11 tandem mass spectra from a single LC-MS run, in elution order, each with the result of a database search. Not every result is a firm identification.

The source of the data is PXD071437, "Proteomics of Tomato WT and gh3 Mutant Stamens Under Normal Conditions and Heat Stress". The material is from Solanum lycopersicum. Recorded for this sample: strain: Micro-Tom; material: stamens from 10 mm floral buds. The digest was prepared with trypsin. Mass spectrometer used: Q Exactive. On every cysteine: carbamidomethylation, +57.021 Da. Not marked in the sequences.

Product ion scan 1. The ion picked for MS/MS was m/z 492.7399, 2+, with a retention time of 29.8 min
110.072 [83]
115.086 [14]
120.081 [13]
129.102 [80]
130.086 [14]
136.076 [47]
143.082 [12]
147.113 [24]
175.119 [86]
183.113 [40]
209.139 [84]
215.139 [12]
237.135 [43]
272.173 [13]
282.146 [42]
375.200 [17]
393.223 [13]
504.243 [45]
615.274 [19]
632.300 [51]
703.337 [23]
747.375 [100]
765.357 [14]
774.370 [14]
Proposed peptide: [Gln->pyro-Glu]-QVAAQEAER [very strong, 99%]
Monoisotopic mass: 983.4672 Da | Precursor mass error: -2.0 ppm | Neutral mass: 983.465 Da
Ion assignments: 175.119 -> y1, 375.200 -> y3, 504.243 -> y4, 632.300 -> y5, 703.337 -> y6, 774.370 -> y7, 282.146 -> b3, 615.274 -> y5-NH3, 183.113 -> a2

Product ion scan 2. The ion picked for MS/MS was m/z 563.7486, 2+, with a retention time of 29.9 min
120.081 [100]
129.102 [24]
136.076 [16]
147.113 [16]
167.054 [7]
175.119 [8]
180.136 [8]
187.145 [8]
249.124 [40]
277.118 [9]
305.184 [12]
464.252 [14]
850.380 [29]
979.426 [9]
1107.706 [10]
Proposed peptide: FEDDSVESAK [strong, 90%]
Monoisotopic mass: 1125.4826 Da | Precursor mass error: +0.0 ppm | Neutral mass: 1125.483 Da
Ion assignments: 147.113 -> y1, 305.184 -> y3, 850.380 -> y8, 979.426 -> y9, 277.118 -> b2, 129.102 -> y1-H2O, 249.124 -> a2, 120.081 -> immonium F

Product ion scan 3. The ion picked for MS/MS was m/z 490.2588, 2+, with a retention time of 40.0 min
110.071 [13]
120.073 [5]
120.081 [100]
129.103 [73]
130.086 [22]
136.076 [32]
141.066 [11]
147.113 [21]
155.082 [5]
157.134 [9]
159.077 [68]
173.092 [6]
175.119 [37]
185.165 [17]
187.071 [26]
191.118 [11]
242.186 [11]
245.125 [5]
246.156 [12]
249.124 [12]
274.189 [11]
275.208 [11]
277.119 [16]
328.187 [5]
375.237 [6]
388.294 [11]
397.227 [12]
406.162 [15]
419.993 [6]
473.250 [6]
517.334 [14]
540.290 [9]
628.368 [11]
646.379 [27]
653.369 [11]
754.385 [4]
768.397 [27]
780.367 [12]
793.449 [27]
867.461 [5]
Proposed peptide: DAFEELKK [very strong, 99%]
Monoisotopic mass: 978.5022 Da | Precursor mass error: +0.9 ppm | Species: Solanum lycopersicum | Neutral mass: 978.503 Da
Ion assignments: 147.113 -> y1, 275.208 -> y2, 388.294 -> y3, 517.334 -> y4, 646.379 -> y5, 793.449 -> y6, 397.227 -> y6++, 187.071 -> b2, 129.103 -> y1-H2O, 130.086 -> y1-NH3, 628.368 -> y5-H2O, 159.077 -> a2, 242.186 -> LK internal, 249.124 -> FE-CO internal, 277.119 -> FE internal, 406.162 -> FEE internal, 120.081 -> immonium F
Probably mixed in: LVDIHEVR (2+), giving 175.119 -> y1, 274.189 -> y2, 328.187 -> b3, 540.290 -> y4, 653.369 -> y5, 768.397 -> y6

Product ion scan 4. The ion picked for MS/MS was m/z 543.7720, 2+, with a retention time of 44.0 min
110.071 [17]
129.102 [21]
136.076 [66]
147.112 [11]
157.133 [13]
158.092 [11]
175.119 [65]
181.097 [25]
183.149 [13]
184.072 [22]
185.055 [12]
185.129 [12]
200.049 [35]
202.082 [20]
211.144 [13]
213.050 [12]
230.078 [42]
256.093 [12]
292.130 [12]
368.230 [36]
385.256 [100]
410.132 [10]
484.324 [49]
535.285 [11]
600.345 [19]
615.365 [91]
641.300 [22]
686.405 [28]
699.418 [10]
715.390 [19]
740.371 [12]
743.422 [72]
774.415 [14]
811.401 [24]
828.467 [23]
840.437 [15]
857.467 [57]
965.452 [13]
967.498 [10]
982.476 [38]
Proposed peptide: NDNGAMVPIR [weak, 50%] / NDNGAMVPLR [weak, 50%]
The sequence fits with Ile and with Leu.
Neutral mass: 1085.529 Da
Ion assignments under the best match: 175.119 -> y1, 385.256 -> y3, 484.324 -> y4, 615.365 -> y5, 686.405 -> y6, 743.422 -> y7, 857.467 -> y8, 230.078 -> b2, 158.092 -> y1-NH3, 368.230 -> y3-NH3, 840.437 -> y8-NH3, 213.050 -> b2-NH3, 202.082 -> a2, 183.149 -> PI-CO internal, 211.144 -> PI internal

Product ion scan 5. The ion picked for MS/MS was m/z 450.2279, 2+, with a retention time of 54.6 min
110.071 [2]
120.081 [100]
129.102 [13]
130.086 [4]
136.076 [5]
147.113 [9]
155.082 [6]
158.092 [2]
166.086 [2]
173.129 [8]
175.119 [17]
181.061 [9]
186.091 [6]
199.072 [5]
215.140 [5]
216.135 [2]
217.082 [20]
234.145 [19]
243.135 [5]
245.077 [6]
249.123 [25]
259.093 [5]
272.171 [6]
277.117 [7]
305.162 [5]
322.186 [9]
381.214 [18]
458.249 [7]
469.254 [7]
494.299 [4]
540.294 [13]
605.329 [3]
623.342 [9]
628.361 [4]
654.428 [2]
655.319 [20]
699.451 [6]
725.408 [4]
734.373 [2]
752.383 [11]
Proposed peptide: FEEIFSK [very strong, 99%]
Monoisotopic mass: 898.4436 Da | Precursor mass error: -2.7 ppm | Species: Solanum lycopersicum | Neutral mass: 898.441 Da
Ion assignments: 147.113 -> y1, 234.145 -> y2, 381.214 -> y3, 494.299 -> y4, 623.342 -> y5, 752.383 -> y6, 277.117 -> b2, 129.102 -> y1-H2O, 130.086 -> y1-NH3, 216.135 -> y2-H2O, 605.329 -> y5-H2O, 734.373 -> y6-H2O, 249.123 -> a2, 215.140 -> EI-CO internal, 243.135 -> EI internal, 259.093 -> EE internal, 120.081 -> immonium F

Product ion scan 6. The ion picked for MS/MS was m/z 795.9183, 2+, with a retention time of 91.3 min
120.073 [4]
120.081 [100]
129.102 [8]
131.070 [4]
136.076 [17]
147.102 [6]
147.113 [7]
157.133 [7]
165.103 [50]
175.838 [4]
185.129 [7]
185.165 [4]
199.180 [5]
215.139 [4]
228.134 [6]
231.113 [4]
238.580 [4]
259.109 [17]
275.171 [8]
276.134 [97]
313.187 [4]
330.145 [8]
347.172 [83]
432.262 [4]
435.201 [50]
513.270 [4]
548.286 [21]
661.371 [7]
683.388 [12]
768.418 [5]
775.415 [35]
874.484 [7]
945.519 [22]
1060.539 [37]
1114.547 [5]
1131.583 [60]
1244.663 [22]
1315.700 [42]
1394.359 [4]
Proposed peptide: FQALADAVNLICGAK [very strong, 99%]
Monoisotopic mass: 1589.8236 Da | Precursor mass error: -1.0 ppm | Species: Solanum lycopersicum | Neutral mass: 1589.822 Da
Ion assignments: 147.113 -> y1, 275.171 -> y3, 435.201 -> y4, 548.286 -> y5, 661.371 -> y6, 775.415 -> y7, 874.484 -> y8, 945.519 -> y9, 1060.539 -> y10, 1131.583 -> y11, 1244.663 -> y12, 1315.700 -> y13, 276.134 -> b2, 347.172 -> b3, 129.102 -> y1-H2O, 1114.547 -> y11-NH3, 259.109 -> b2-NH3, 330.145 -> b3-NH3, 157.133 -> AL-CO internal, 185.129 -> AL internal, 228.134 -> NL internal, 313.187 -> QAL internal, 120.081 -> immonium F

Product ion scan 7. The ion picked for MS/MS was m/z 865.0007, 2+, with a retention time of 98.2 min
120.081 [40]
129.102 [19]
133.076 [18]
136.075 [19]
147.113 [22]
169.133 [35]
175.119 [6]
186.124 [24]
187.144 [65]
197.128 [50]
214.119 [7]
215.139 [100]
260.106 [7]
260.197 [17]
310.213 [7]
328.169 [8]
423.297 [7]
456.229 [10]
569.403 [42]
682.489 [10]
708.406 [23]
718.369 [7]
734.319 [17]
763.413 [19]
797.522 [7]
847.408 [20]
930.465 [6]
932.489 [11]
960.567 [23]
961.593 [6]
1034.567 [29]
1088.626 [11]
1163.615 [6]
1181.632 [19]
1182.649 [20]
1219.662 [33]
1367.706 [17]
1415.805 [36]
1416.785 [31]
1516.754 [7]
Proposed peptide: TIVPVMQYDIPIVIK [very strong, 99%]
Monoisotopic mass: 1727.9896 Da | Precursor mass error: -1.6 ppm | Species: Solanum lycopersicum | Neutral mass: 1727.987 Da
Ion assignments: 147.113 -> y1, 260.197 -> y2, 569.403 -> y5, 682.489 -> y6, 797.522 -> y7, 960.567 -> y8, 1088.626 -> y9, 1219.662 -> y10, 1415.805 -> y12, 708.406 -> y12++, 215.139 -> b2, 932.489 -> b8, 129.102 -> y1-H2O, 197.128 -> b2-H2O, 187.144 -> a2, 260.106 -> MQ internal, 310.213 -> IVP internal, 328.169 -> PVM internal, 423.297 -> IPIV internal, 456.229 -> PVMQ internal, 734.319 -> PVMQYD internal, 136.075 -> immonium Y

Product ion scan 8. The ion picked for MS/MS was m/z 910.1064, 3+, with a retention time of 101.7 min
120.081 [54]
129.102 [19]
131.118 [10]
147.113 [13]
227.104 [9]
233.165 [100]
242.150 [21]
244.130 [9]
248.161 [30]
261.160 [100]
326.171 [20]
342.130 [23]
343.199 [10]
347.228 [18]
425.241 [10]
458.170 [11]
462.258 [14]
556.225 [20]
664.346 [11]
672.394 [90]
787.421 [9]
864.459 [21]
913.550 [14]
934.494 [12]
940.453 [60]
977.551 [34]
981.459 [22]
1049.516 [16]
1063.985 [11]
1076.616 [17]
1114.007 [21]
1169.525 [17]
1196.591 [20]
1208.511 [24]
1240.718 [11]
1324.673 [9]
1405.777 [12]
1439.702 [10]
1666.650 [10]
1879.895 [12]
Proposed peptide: LFIQTMDPEDVDKFDFDPLDVTK [very strong, 99%]
Monoisotopic mass: 2727.2990 Da | Precursor mass error: -0.6 ppm | Neutral mass: 2727.297 Da
Ion assignments: 147.113 -> y1, 248.161 -> y2, 347.228 -> y3, 462.258 -> y4, 672.394 -> y6, 787.421 -> y7, 934.494 -> y8, 1049.516 -> y9, 1196.591 -> y10, 1324.673 -> y11, 1439.702 -> y12, 1879.895 -> y16, 940.453 -> y16++, 1114.007 -> y19++, 261.160 -> b2, 129.102 -> y1-H2O, 1169.525 -> y20-NH3++, 233.165 -> a2, 227.104 -> PE internal, 242.150 -> IQ internal, 244.130 -> DK internal, 326.171 -> DPL internal, 342.130 -> DPE internal, 343.199 -> IQT internal, 425.241 -> PLDV internal, 556.225 -> PEDVD internal, 120.081 -> immonium F

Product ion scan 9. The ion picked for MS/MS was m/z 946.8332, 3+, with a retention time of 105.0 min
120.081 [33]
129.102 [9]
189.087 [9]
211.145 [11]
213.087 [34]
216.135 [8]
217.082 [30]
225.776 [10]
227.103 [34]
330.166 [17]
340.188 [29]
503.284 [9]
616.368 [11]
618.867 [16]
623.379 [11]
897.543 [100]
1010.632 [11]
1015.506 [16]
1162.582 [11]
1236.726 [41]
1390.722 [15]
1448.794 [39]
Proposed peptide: SEIMSKPELFVEPDPELPLALLDQK [strong, 90%]
Monoisotopic mass: 2837.4772 Da | Precursor mass error: +0.2 ppm | Species: Solanum lycopersicum | Neutral mass: 2837.478 Da
Ion assignments: 503.284 -> y4, 616.368 -> y5, 897.543 -> y8, 1010.632 -> y9, 1236.726 -> y11, 618.867 -> y11++, 1448.794 -> y13, 217.082 -> b2, 330.166 -> b3, 1015.506 -> b9, 1162.582 -> b10, 129.102 -> y1-H2O, 189.087 -> a2, 211.145 -> LP internal, 213.087 -> PD internal, 216.135 -> SK internal, 227.103 -> PE internal, 340.188 -> PEL internal, 623.379 -> PLALLD internal, 120.081 -> immonium F

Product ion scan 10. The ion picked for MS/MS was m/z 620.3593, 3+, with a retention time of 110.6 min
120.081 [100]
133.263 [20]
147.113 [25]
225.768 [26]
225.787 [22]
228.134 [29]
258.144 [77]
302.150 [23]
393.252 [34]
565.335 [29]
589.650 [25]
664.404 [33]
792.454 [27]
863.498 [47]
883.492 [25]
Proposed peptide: SGLVALNLDLAQVATFVK [strong, 90%]
Monoisotopic mass: 1858.0564 Da | Precursor mass error: -0.2 ppm | Species: Solanum lycopersicum | Neutral mass: 1858.056 Da
Ion assignments: 147.113 -> y1, 393.252 -> y3, 565.335 -> y5, 664.404 -> y6, 792.454 -> y7, 863.498 -> y8, 258.144 -> b3, 883.492 -> b9, 228.134 -> LN internal, 120.081 -> immonium F

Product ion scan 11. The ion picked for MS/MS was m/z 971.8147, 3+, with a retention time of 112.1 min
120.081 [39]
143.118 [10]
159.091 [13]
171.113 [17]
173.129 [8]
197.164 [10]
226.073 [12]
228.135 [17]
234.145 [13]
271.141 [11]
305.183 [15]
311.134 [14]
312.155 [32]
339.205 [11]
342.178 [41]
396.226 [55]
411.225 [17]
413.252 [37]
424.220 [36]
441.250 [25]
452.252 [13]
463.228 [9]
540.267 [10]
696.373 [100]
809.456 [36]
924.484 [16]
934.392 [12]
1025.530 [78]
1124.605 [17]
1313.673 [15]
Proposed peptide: GLNGVPDVVECSFVQSTVTDLPFFASK [strong, 90%]
Monoisotopic mass: 2912.4266 Da | Precursor mass error: -1.5 ppm | Species: Solanum lycopersicum | Neutral mass: 2912.422 Da
Ion assignments: 234.145 -> y2, 305.183 -> y3, 452.252 -> y4, 696.373 -> y6, 809.456 -> y7, 924.484 -> y8, 1025.530 -> y9, 1124.605 -> y10, 171.113 -> b2, 342.178 -> b4, 441.250 -> b5, 396.226 -> y7-H2O++, 424.220 -> b5-NH3, 143.118 -> a2, 413.252 -> a5, 228.135 -> LN internal, 271.141 -> NGV internal, 312.155 -> VPD internal, 411.225 -> VPDV internal, 540.267 -> PDVVE internal, 120.081 -> immonium F